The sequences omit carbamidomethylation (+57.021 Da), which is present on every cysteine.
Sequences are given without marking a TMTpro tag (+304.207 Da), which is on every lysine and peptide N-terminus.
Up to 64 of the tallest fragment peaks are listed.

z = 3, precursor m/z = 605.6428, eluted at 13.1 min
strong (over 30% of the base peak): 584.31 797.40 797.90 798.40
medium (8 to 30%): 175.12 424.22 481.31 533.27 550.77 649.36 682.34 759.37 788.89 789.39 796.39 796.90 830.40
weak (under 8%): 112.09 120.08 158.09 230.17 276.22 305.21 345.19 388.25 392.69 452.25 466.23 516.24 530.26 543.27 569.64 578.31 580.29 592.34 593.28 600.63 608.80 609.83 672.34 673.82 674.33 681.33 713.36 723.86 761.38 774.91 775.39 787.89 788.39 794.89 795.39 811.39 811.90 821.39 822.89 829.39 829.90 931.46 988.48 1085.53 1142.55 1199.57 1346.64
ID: M[Oxidation]FGGPGTASRPSSSR
P(correct): 99%
Theoretical neutral mass: 1813.9066 Da | Matched intensity: 44% | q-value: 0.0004 | Organism: Homo sapiens | Order not fixed by the main ion series: P5-T7, A8-S9, P11-S14
Fragment ions: R-NH3 immonium at 112.09 | F immonium at 120.08 | y1-NH3 at 158.09 | y1 at 175.12 | tag ion at 305.21 | y6 2+ at 345.19 | y8 2+ at 424.22 | b1 at 452.25 | y9-NH3 2+ at 466.23 | y5-NH3 at 516.24 | y5 at 533.27 | y11-NH3 2+ at 543.27 | y12 2+ at 580.29 | prec-CH4SO 3+ at 584.31 | b3-CH4SO at 592.34 | y13 2+ at 608.80 | b4-CH4SO at 649.36 | y6-NH3 at 672.34 | y14-NH3 2+ at 673.82 | y14-NH3 2+ M+1 at 674.33 | y14 2+ at 682.34 | b4 at 713.36 | y7-NH3 at 759.37 | b14-H2O 2+ at 811.90 | y8-NH3 at 830.40 | y9-NH3 at 931.46 | y10-NH3 at 988.48 | y11-NH3 at 1085.53 | y12-NH3 at 1142.55 | y13-NH3 at 1199.57 | y14-NH3 at 1346.64

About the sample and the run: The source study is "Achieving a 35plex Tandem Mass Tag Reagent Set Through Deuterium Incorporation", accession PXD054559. The sample comes from Homo sapiens. Experimental condition: material: cells. Protein cleavage by trypsin. How were the ions fragmented? By HCD.